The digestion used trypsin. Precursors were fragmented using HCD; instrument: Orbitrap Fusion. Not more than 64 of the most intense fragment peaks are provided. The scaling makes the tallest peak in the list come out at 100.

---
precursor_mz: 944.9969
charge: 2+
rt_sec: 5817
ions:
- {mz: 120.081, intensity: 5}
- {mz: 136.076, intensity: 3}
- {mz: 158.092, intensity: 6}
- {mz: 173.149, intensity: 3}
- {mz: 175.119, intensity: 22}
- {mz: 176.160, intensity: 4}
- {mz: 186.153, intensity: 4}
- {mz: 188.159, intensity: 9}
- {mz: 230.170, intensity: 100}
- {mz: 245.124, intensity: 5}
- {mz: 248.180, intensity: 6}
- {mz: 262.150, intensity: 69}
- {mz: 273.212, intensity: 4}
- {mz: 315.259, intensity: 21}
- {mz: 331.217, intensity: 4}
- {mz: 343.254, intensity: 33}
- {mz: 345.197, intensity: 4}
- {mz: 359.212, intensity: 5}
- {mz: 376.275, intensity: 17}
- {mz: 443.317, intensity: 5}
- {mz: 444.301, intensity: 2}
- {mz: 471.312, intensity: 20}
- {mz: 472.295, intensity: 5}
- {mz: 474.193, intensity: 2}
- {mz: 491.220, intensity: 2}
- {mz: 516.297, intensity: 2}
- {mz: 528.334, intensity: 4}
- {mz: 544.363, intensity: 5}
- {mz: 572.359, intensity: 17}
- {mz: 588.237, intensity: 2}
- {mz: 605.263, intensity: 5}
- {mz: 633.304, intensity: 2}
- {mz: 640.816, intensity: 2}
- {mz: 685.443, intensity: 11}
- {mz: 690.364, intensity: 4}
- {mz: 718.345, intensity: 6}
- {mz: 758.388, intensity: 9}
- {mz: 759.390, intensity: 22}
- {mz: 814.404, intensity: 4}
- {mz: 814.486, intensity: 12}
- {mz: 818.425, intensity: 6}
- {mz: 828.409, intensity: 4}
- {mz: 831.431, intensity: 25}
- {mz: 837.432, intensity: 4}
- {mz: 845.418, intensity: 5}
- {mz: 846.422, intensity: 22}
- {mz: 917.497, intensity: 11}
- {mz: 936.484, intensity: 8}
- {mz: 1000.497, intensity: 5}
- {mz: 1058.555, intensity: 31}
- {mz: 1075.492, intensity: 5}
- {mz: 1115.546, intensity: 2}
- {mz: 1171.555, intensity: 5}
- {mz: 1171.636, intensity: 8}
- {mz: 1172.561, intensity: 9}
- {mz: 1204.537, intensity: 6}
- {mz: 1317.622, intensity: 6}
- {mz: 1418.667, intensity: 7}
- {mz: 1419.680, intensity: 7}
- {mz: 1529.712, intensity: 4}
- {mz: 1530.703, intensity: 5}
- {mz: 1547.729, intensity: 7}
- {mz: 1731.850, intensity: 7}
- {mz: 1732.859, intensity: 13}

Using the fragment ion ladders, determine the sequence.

The precursor at m/z 944.9969, charge 2+, has a neutral mass of 1887.979 Da.

We read the y series from the C-terminus, starting from water plus a proton (19.018):
y1 175.119: +156.101 = R
y2 262.150: +87.031 = S
y4 491.220: +229.070 = possibly D + N
y5 605.263: +114.043 = N
y6 718.345: +113.082 = L/I
y7 831.431: +113.086 = L/I
y9 1075.492: +244.061 = possibly D + E
y10 1204.537: +129.045 = E
y11 1317.622: +113.085 = L/I
y12 1418.667: +101.045 = T
From: last y ion; to: whole peptide (MH+); difference: 470.32 = possibly L/I + Q, after taking off the terminal +229.16

For the b series, read from the N-terminus and start from a proton (1.007):
b1 343.254: +342.247 = L/I with the terminal +229.16
b2 471.312: +128.058 = Q
b3 572.359: +101.047 = T
b4 685.443: +113.084 = L/I
b5 814.486: +129.043 = E
b7 1058.555: +244.069 = possibly D + E, or M(+15.99) + P
b8 1171.636: +113.081 = L/I

These singly charged ions give only part of the sequence: (tmt)-LQTLE[244.069]LLN[229.070]SR. Mass does not tell L from I, so L stands for either.

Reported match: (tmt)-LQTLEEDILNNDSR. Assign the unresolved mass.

244.069 Da is ED, whose residues add up to 244.070.
229.070 Da is ND, whose residues add up to 229.070.
Its calculated mass is 1887.974 Da, and the precursor gives 1887.979.

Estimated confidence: 0.99
Identified fragments:
y(1) 175.119
y(2) 262.150
y(4) 491.220
y(5) 605.263
y(6) 718.345
y(7) 831.431
y(9) 1075.492
y(10) 1204.537
y(11) 1317.622
y(12) 1418.667
b(1) 343.254
b(2) 471.312
b(3) 572.359
b(4) 685.443
b(5) 814.486
b(7) 1058.555
b(8) 1171.636
y(1)-NH3 158.092
y(2)-NH3 245.124
y(4)-NH3 474.193
y(5)-NH3 588.237
y(7)-NH3 814.404
y(13)-NH3 1529.712
a(1) 315.259
a(2) 443.317
a(3) 544.363
precursor-NH3++ 936.484
whole tag 230.170
y(12) M+1 1419.680
y(13)-NH3 M+1 1530.703